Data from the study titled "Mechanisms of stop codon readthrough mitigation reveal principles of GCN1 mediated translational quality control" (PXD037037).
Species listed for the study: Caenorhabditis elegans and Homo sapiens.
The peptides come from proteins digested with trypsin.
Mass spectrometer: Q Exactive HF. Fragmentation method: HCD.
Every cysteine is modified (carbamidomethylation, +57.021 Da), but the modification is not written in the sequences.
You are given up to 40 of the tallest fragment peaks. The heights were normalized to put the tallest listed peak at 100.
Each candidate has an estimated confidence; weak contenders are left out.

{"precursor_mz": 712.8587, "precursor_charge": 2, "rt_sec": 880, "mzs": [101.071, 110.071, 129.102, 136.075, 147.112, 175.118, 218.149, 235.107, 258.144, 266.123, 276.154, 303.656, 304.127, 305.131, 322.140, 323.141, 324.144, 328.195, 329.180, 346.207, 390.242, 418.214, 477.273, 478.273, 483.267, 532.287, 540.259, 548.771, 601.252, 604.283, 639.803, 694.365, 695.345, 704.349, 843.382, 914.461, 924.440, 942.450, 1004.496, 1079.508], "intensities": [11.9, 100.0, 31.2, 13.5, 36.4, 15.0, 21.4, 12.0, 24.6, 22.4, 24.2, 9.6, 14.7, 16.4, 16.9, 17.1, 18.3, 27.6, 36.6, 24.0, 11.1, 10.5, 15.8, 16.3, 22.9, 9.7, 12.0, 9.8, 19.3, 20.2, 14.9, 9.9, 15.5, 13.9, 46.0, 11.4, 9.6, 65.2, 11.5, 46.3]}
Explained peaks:
147.112	y1
218.149	y2
346.207	y3
483.267	y4
601.252	b5
843.382	b7
942.450	b8
1079.508	b9
540.259	b9++
604.283	b10++
639.803	b11++
129.102	y1-H2O
328.195	y3-H2O
329.180	y3-NH3
924.440	b8-H2O
914.461	a8
704.349	parent-NH3++
266.123	HQ internal
101.071	Q immonium
110.071	H immonium
Best match: EAREDLEVHQAK (confident, 99%)
Modifications: none
Monoisotopic mass: 1423.7056 Da
Intensity explained: 67%
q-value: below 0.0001
Organism: Homo sapiens
Neutral mass: 1423.703 Da
Order taken from the database: E1-D5, L6-E7